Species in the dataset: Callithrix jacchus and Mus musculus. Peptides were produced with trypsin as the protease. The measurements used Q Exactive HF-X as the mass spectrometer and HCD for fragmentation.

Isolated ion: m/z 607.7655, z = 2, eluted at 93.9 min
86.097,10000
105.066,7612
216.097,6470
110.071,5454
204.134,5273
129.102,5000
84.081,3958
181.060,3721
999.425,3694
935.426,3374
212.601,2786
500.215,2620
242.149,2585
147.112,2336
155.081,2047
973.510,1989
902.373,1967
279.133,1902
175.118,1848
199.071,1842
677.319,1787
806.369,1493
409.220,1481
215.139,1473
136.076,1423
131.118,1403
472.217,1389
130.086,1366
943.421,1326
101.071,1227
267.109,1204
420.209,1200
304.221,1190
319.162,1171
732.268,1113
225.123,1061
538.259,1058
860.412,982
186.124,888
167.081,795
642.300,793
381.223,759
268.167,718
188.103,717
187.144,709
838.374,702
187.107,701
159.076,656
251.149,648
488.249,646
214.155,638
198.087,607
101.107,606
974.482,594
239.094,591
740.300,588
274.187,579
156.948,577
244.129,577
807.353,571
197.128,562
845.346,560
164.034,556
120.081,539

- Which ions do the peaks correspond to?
  - 147.112: y1 +K
- 732.268: y5
- 845.346: y6 +L
- 902.373: y7 +G
- 999.425: y8 +P
- 500.215: y8++
- 216.097: b2 +SQ
- 129.102: y1-H2O
- 130.086: y1-NH3
- 838.374: y7-CH4SO
- 935.426: y8-CH4SO
- 198.087: b2-H2O
- 199.071: b2-NH3
- 740.300: b7-H2O
- 188.103: a2
- 268.167: internal-PGL
- 84.081: Imm-K-NH3
- 86.097: Imm-L/I
- 101.071: Imm-Q
- 101.107: Imm-K
- 136.076: Imm-Y

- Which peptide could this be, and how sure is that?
  SQPGLC[Carboxymethyl]NM[Oxidation]YK
Match confidence: confident
Not ruled out: none close

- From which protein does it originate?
  Myelin basic protein (MBP, A0A5F4WE24, Callithrix jacchus), residues 209 to 218.

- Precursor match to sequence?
  We calculate m/z 607.7626, so the error is +4.7 ppm.

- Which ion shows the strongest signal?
  Ion Imm-L/I is the peak at m/z 86.097: the immonium ion of leucine or isoleucine.

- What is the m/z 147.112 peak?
  The signal at m/z 147.112 is annotated y1: the last residue (K), charge 1+.